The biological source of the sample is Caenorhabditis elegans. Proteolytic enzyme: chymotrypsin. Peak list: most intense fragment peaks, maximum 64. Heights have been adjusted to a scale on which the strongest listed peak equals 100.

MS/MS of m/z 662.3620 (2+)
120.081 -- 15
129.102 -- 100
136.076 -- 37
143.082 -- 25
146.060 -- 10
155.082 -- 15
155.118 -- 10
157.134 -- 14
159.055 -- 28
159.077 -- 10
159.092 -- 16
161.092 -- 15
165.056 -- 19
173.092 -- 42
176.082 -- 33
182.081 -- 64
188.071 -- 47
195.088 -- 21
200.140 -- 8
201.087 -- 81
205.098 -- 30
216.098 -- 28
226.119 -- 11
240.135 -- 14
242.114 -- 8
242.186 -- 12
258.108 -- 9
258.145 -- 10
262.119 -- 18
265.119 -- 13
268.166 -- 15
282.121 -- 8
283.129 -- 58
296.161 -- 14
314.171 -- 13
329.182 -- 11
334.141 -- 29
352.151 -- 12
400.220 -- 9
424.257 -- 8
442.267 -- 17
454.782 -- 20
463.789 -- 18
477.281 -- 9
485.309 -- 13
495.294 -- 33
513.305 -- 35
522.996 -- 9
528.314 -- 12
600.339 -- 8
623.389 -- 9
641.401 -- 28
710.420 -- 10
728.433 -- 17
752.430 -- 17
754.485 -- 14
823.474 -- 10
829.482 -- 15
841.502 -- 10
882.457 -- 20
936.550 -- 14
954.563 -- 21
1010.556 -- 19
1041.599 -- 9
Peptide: EAIKAKEALSTY
ID confidence: very high
Formula: C59H98N14O20
Calculated mass: 1322.7082 Da
Bond coverage: 8 of 11
Taxon: Caenorhabditis elegans
Precursor neutral mass: 1322.709 Da
Annotation: 136.076: immonium Y | 173.092: a2 | 182.081: y1 | 200.140: int. KA | 201.087: b2 | 240.135: int. KE-18 | 242.186: int. IK | 258.145: int. KE | 265.119: y2-18 | 283.129: y2 | 296.161: b3-18 | 314.171: b3 | 329.182: int. AKE | 352.151: y3-18 | 400.220: int. AKEA | 424.257: b4-18 | 442.267: b4 | 485.309: a5 | 495.294: b5-18 | 513.305: b5 | 623.389: b6-18 | 641.401: b6 | 752.430: b7-18 | 823.474: b8-18 | 882.457: y8 | 936.550: b9-18 | 954.563: b9 | 1010.556: y9 | 1041.599: b10